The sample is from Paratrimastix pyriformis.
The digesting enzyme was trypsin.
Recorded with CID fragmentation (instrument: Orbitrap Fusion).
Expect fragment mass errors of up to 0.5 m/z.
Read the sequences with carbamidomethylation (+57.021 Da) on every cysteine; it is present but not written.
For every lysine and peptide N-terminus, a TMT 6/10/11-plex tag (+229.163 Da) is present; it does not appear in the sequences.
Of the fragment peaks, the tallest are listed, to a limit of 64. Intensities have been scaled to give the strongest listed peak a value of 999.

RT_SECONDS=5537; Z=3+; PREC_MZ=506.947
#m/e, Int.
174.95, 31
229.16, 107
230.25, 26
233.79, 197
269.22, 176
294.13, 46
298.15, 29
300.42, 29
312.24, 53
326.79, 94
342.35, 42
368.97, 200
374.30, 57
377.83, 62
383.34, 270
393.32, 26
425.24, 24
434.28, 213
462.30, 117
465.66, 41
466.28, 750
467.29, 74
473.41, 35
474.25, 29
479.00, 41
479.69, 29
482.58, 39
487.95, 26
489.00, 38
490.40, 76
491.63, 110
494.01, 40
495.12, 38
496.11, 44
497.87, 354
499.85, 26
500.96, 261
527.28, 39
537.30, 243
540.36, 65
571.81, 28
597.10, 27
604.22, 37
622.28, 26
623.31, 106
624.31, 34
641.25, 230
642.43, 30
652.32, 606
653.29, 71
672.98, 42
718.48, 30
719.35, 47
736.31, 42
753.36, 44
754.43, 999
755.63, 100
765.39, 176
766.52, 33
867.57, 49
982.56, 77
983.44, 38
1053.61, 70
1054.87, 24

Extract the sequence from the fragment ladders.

The neutral mass calculated from the precursor m/z 506.947 and charge 3+ is 1517.819 Da.

From a start of water plus a proton (19.018), the y ions read from the C-terminal end:
y2 312.24: +293.22 = tentatively H + R, order unknown
y4 466.28: +154.04 = tentatively G + P, order unknown
y5 537.30: +71.02 = A
y6 652.32: +115.02 = D
y7 765.39: +113.07 = L/I
Going from the last y ion to the whole peptide (MH+): 753.44 = a gap of unknown composition

For the b series, read from the N-terminus and start from a proton (1.007):
b1 393.32: +392.31 = Y with the terminal +229.16
b2 540.36: +147.04 = F
b3 641.25: +100.89 = T
b4 754.43: +113.18 = L/I
b5 867.57: +113.14 = L/I
b6 982.56: +114.99 = D
b7 1053.61: +71.05 = A

Combined: YFTLLDA{154.04}{293.22}. These steps give only the mass of each gap. L is written for L/I.

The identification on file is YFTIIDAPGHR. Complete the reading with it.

154.04: PG, 154.074 by calculation
293.22: HR, 293.160 by calculation
Whole peptide: calculated 1517.819 Da, measured 1517.819.

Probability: 0.99
Annotated peaks: 233.79 is y_4++, 269.22 is y_5++, 294.13 is y_2-H2O+, 312.24 is y_2+, 326.79 is y_6++, 383.34 is y_7++, 393.32 is b_1+, 434.28 is b_5++, 466.28 is y_4+, 467.29 is y_4+ 13C, 490.40 is y_9++, 491.63 is b_6++, 500.96 is prec-H2O+++, 527.28 is b_7++, 537.30 is y_5+, 540.36 is b_2+, 623.31 is b_3-H2O+, 624.31 is b_3-H2O+ 13C, 641.25 is b_3+, 642.43 is b_3+ 13C, 652.32 is y_6+, 653.29 is y_6+ 13C, 672.98 is b_10++, 754.43 is b_4+, 755.63 is b_4+ 13C, 765.39 is y_7+, 766.52 is y_7+ 13C, 867.57 is b_5+, 982.56 is b_6+, 983.44 is b_6+ 13C, 1053.61 is b_7+